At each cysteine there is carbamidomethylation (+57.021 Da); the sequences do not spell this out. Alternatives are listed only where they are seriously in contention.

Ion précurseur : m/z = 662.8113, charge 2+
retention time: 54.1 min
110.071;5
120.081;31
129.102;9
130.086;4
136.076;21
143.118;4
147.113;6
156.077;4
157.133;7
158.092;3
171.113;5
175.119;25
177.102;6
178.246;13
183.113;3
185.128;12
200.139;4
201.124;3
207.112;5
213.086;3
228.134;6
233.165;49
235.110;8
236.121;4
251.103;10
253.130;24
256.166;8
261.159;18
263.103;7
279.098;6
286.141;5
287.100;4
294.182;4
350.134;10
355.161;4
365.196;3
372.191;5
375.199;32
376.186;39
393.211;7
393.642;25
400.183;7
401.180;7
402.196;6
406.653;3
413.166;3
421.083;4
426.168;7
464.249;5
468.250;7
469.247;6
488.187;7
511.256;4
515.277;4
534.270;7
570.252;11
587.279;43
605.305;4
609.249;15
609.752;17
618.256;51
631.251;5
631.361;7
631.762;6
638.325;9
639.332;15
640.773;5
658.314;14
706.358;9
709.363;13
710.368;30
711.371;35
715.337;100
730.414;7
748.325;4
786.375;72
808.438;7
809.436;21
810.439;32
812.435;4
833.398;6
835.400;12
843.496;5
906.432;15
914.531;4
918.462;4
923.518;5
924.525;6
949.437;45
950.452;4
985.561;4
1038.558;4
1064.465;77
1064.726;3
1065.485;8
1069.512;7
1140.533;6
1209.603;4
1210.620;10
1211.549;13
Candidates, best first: {"LFDYAGAPDAER": "near certain, 99%"}
Modifications: none
Calculated mass: 1323.6095 Da
Precursor mass error: -1.1 ppm
Matched intensity: 50%
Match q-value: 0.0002
Measured neutral mass: 1323.608 Da
Order taken from the database: L1-F2, A10-E11
Fragment assignments:
715.337,y7
1064.465,y10
786.375,y8
233.165,a2
949.437,y9
587.279,y5
376.186,b3
375.199,y3
120.081,immonium F
175.119,y1
136.076,immonium Y
261.159,b2
658.314,y6
835.400,b8
570.252,y5-17
251.103,int. DY-28
350.134,int. DYA
235.110,int. YA
426.168,int. FDY
263.103,int. FD
279.098,int. DY
207.112,int. YA-28
355.161,int. APDA
413.166,int. PDAE
213.086,int. PD
158.092,y1-17

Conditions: The sample analysed here came from Moorella thermoacetica ATCC 39073. Sample details: strain: ATCC 39073. For digestion, trypsin was used. Setup: Orbitrap Fusion Lumos, HCD.